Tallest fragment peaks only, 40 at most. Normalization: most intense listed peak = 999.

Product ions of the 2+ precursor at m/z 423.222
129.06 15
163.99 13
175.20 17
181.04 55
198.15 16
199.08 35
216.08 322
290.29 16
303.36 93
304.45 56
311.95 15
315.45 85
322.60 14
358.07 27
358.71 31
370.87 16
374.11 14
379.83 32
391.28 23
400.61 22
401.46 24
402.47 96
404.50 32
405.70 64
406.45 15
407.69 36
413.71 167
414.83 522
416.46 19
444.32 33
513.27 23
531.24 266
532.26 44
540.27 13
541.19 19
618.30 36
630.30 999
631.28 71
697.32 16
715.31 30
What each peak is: y4 402.47; y5 531.24; y6 630.30; y7++ 379.83; b2 216.08; b3 315.45; b4 444.32; b2-NH3 199.08; y5 M+1 532.26; y6 M+1 631.28
Top hit: SQVEPASK
Estimated probability: 99%
Modifications: none; Chemical formula: C35H60N10O14; Calculated mass: 844.4290 Da; Share of listed intensity explained: 58%; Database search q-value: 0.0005; From protein: Protein disulfide-isomerase (BEMITA_LOCUS10188, A0A9P0F4F9); Location: 126-133; Organism: Bemisia tabaci

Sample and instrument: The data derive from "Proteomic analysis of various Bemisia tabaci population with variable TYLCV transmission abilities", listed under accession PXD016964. Species: Bemisia tabaci. The sample: material: whole adult insects; medium: cotton seedlings. Enzyme: trypsin. Source instrument: LTQ Orbitrap Velos. Expect fragment mass errors of up to 0.5 m/z.